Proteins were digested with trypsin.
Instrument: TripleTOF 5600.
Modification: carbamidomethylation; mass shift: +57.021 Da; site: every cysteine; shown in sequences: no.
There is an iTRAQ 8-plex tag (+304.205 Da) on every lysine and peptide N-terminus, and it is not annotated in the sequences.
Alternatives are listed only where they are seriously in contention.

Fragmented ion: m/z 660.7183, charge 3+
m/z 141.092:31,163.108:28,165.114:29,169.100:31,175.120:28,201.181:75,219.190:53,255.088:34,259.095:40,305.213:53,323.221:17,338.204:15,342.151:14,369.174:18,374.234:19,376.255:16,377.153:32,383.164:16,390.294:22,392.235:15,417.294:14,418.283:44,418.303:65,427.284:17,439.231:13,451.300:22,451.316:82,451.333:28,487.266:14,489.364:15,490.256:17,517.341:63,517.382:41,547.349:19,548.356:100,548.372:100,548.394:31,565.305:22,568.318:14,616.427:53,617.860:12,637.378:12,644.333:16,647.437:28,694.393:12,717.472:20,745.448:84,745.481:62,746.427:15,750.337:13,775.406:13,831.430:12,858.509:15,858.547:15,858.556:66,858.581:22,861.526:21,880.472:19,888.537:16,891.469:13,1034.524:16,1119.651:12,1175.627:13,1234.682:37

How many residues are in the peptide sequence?
Its length is 12 residues.

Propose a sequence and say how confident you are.
IVVELFNDVVPK [very strong]

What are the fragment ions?
451.316: y1+
548.372: y2+
647.437: y3+
861.526: y5+
418.303: b1+
517.382: b2+
616.427: b3+
745.481: b4+
858.556: b5+
1119.651: b7+
1234.682: b8+
390.294: a1+
489.364: a2+
717.472: a4+
305.213: tag ion

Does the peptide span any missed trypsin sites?
None were missed.

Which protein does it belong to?
peptidylprolyl isomerase (Ahy_A10g049466, A0A445B783), residues 70 to 81 (not unique: other genes encoding it, 1).